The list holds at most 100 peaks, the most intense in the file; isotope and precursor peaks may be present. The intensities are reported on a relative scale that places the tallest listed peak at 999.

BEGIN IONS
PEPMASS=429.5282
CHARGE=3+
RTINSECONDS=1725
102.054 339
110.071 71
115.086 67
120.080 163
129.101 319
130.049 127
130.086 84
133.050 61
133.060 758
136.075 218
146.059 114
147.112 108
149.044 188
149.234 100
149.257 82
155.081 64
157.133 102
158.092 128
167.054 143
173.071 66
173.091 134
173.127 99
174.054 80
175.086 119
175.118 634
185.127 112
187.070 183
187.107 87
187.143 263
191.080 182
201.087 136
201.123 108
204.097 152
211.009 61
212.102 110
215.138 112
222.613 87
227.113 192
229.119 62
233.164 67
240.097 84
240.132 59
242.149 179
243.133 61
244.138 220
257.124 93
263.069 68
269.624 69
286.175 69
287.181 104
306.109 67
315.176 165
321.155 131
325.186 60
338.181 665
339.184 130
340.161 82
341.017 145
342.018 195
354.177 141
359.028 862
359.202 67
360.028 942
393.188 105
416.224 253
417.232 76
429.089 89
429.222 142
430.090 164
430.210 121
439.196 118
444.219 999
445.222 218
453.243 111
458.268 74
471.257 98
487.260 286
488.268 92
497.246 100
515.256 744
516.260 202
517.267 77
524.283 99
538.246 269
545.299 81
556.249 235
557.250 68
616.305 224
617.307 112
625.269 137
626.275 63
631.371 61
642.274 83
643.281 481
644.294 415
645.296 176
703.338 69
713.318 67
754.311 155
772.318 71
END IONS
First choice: SRAEAESW[+31.9898]YR
Match confidence: very likely, 90%
Modified residues: dioxidation on W8; Molecular formula: C54H79N17O20; Calculated mass: 1285.5687 Da; Explained intensity: 46%; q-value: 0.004; Observed mass: 1285.563 Da; Stretches of unproven order: S1-R2
Peak assignments: y1 = 175.118; y2 = 338.181; y3 = 556.249; y4 = 643.281; y5 = 772.318; b2 = 244.138; b3 = 315.176; b3^2 = 158.092; b4 = 444.219; b4^2 = 222.613; b5 = 515.256; b6 = 644.294; y2-NH3 = 321.155; y4-H2O = 625.269; y5-H2O = 754.311; b2-NH3 = 227.113; b5-H2O = 497.246; b7-H2O = 713.318; a3 = 287.181; a4 = 416.224; a5 = 487.260; a6 = 616.305; immonium E = 102.054; immonium Y = 136.075; y2 13C = 339.184; a4 13C = 417.232; b4 13C = 445.222; a5 13C = 488.268; b5 13C = 516.260; b5 13C2 = 517.267; y3 13C = 557.250; a6 13C = 617.307; y4-H2O 13C = 626.275; b6 13C = 645.296

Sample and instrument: The proteins were cleaved with trypsin. Spectra from Orbitrap Fusion Lumos.